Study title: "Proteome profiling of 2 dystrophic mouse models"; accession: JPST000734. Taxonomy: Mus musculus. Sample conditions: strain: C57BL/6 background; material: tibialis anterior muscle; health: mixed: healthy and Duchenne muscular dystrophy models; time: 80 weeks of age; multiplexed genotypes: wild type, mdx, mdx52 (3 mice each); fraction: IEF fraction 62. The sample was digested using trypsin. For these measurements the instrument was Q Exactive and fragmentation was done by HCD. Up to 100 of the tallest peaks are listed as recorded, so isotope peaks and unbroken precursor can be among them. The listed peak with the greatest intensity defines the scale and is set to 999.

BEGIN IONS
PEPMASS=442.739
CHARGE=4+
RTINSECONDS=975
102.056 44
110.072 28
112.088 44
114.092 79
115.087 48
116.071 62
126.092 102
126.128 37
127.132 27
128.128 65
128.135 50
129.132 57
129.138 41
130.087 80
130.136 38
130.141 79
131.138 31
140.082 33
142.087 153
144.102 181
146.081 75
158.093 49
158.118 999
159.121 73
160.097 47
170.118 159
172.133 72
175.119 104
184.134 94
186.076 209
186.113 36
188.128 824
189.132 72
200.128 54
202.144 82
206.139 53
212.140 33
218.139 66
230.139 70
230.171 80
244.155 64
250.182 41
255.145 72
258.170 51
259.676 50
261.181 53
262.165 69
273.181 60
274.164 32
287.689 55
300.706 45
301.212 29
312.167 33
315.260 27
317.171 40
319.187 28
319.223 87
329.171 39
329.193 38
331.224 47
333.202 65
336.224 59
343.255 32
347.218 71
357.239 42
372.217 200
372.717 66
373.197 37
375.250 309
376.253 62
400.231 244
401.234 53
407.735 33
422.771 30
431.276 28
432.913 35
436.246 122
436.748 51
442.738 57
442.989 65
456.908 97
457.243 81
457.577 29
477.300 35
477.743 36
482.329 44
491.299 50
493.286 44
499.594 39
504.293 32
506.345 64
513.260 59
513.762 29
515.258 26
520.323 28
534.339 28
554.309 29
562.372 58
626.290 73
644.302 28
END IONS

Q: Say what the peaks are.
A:
m/z 175.119: y(1) +R
m/z 329.193: y(3) +GP
m/z 400.231: y(4) +A
m/z 515.258: y(5) +D
m/z 644.302: y(6) +E
m/z 477.743: y(9)(2+) +GPR
m/z 513.260: y(10)(2+) +A
m/z 343.255: b(1) +(+229.16)-L
m/z 250.182: b(2)(2+) +R
m/z 372.217: b(4)(2+) +ED
m/z 407.735: b(5)(2+) +A
m/z 436.246: b(6)(2+) +G
m/z 456.908: b(10)(3+)
m/z 499.594: b(12)(3+) +AG
m/z 158.093: y(1)-17
m/z 255.145: y(2)-17
m/z 312.167: y(3)-17
m/z 626.290: y(6)-18
m/z 482.329: b(2)-17
m/z 554.309: b(8)-17(2+)
m/z 315.260: a(1)
m/z 442.738: p(4+)
m/z 102.056: Imm-E
m/z 112.088: Imm-R-17
m/z 230.171: cleaved tag
m/z 126.128: tag reporter
m/z 127.132: tag reporter
m/z 128.128: tag reporter
m/z 128.135: tag reporter
m/z 129.132: tag reporter
m/z 129.138: tag reporter
m/z 130.136: tag reporter
m/z 130.141: tag reporter
m/z 131.138: tag reporter
m/z 372.717: b(4)(2+)+i
m/z 401.234: y(4)+i
m/z 436.748: b(6)(2+)+i
m/z 442.989: p(4+)+i
m/z 457.243: b(10)(3+)+i
m/z 457.577: b(10)(3+)+2i
m/z 513.762: y(10)(2+)+i

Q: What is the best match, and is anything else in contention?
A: (+229.16)-LREDAGPREDAGPR [very high]

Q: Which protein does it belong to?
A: LEM domain-containing protein 2 (Lemd2, Q6DVA0), residues 50 to 63.